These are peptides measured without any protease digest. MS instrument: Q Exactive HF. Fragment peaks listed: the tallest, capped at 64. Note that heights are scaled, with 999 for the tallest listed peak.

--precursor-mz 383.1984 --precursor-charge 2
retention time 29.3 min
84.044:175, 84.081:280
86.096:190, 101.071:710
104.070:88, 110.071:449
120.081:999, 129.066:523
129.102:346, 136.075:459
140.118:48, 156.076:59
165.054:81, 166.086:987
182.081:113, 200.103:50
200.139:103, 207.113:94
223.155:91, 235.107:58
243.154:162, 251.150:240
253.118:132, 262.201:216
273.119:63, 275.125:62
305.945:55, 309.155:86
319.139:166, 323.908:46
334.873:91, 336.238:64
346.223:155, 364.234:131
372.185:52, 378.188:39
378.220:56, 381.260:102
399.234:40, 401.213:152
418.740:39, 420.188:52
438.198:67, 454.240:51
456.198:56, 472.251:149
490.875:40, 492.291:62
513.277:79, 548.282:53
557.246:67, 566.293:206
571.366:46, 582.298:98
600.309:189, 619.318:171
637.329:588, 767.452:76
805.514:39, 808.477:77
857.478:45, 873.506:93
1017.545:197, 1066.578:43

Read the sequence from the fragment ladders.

Neutral precursor mass: 764.382 Da, from m/z 383.1984 at charge 2+.

The y ions, taken from the C-terminus, build up from water plus a proton (19.018):
y1 166.086: +147.068 = F
y2 253.118: +87.032 = S
y ion 438.198: +185.080 = maybe A + N, or G + Q; order not shown
y ion 566.293: +128.095 = K
y ion 637.329: +71.036 = A
The last y ion falls 128.06 short of MH+, which corresponds to maybe Q, or A + G; order not shown

b ladder (N-terminus first), start = proton (1.007):
b ion 129.066: +128.059 = maybe Q, or A + G; order not shown
b ion 200.103: +71.037 = A
b ion 399.234: +199.131 = maybe A + K; order not shown
b ion 513.277: +114.043 = maybe N, or G + G
b ion 600.309: +87.032 = S
Difference between MH+ less water and the last b ion: 147.07 = F

Joining the ladders at b 399.234 and y 438.198: 71.04 = A

The steps fix <gap 128.059>AKA<gap 114.043>SF, where a mass stands for residues that they leave open.

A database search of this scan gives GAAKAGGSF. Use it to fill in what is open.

GA weighs 128.059, for the gap of 128.059.
GG weighs 114.043, for the gap of 114.043.
Its calculated mass is 764.382 Da, and the precursor gives 764.382.

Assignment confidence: confident, 99%
Fragment ions: 84.081 is imm K-17, 101.071 is a2, 120.081 is imm F, 129.066 is b2, 166.086 is y1, 200.103 is b3, 200.139 is internal-AK, 235.107 is y2-18, 253.118 is y2, 273.119 is internal-AGGS, 399.234 is b5, 420.188 is y5-18, 438.198 is y5, 513.277 is b7, 548.282 is y6-18, 566.293 is y6, 582.298 is b8-18, 600.309 is b8, 619.318 is y7-18, 637.329 is y7